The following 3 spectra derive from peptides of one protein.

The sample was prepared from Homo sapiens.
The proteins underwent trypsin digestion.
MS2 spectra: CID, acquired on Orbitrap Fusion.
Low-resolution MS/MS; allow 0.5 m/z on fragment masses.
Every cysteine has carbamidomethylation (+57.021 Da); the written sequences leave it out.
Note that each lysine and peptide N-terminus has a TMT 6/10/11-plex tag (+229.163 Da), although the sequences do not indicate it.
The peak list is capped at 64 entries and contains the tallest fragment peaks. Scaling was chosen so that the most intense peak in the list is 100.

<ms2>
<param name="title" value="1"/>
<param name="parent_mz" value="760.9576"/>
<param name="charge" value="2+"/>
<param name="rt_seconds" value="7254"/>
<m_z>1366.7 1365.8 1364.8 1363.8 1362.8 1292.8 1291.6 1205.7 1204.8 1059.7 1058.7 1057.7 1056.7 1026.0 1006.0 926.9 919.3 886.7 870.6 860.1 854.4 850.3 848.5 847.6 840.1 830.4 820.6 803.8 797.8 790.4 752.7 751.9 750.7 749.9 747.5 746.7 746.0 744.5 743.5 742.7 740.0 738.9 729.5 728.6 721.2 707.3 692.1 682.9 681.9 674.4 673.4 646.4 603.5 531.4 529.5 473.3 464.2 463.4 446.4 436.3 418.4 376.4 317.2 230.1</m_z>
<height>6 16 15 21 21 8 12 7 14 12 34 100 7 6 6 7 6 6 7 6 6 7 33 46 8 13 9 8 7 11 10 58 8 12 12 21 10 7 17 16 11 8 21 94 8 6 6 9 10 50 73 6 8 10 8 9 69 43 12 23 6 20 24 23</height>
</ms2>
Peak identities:
376.4,y1 +K
463.4,y2 +S
673.4,y4 +PI
847.6,y6 +SS
1057.7,y8 +PL
529.5,y8++
1204.8,y9 +F
317.2,b1 +S
464.2,b2 +F
436.3,a2
646.4,a4
820.6,a6
446.4,b2-H2O or y2-NH3
743.5,b5-H2O or y5-NH3
751.9,parent-H2O++
1205.7,y9 isotope
Best hit: SFPLSSPISK - very strong, 99%

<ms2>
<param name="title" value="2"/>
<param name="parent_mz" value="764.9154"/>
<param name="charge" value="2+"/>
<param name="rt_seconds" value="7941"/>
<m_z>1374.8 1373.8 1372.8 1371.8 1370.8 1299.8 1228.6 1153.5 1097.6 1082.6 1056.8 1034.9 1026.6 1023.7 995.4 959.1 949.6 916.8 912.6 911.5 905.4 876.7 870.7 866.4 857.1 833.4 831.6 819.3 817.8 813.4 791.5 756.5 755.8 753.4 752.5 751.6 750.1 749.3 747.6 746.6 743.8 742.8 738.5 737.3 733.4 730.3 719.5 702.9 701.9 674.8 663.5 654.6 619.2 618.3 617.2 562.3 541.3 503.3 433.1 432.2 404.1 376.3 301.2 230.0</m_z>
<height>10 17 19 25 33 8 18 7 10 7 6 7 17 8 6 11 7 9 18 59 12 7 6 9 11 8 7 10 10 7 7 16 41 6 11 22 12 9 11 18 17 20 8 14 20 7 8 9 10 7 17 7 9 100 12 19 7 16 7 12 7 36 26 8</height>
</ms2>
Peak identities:
376.3,y1 +K
562.3,y2 +W
663.5,y3 +T
911.5,y5 +FT
1026.6,y6 +D
1097.6,y7 +A
1228.6,y8 +M
301.2,b1 +A
432.2,b2 +M
503.3,b3 +A
618.3,b4 +D
866.4,b6 +FT
1153.5,b8 +TW
404.1,a2
737.3,a5
755.8,parent-H2O++
619.2,b4 isotope
912.6,y5 isotope
Best hit: AMADFTTWK - very strong, 99%

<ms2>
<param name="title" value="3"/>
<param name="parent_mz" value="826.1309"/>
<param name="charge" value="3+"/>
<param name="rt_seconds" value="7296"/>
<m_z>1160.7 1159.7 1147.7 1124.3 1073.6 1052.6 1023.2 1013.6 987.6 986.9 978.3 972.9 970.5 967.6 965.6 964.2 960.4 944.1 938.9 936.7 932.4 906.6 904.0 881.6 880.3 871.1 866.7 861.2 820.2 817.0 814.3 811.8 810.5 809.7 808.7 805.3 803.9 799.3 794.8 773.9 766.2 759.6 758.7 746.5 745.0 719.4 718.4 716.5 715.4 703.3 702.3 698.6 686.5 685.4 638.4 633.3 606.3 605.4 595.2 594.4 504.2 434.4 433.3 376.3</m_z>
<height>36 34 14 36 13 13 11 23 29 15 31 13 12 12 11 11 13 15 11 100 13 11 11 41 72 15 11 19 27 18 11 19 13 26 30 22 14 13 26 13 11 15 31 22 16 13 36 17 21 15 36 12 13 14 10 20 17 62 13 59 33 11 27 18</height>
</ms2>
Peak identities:
376.3,y1 +K
433.3,y2 +G
504.2,y3 +A
605.4,y4 +T
718.4,y5 +L
960.4,y7 +EL
1073.6,y8 +I
881.6,y12++
715.4,b5
594.4,b7++ +KD
702.3,b9++ +SE
758.7,b10++ +I
880.3,b12++ +EL
936.7,b13++ +L
871.1,b12-H2O++
978.3,b14-H2O++
820.2,parent-H2O+++
434.4,y2 isotope
606.3,y4 isotope
719.4,y5 isotope
Best hit: GSPEDKDSEIELLTAGK - very strong, 99%

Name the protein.
Midasin (MDN1, Q9NU22).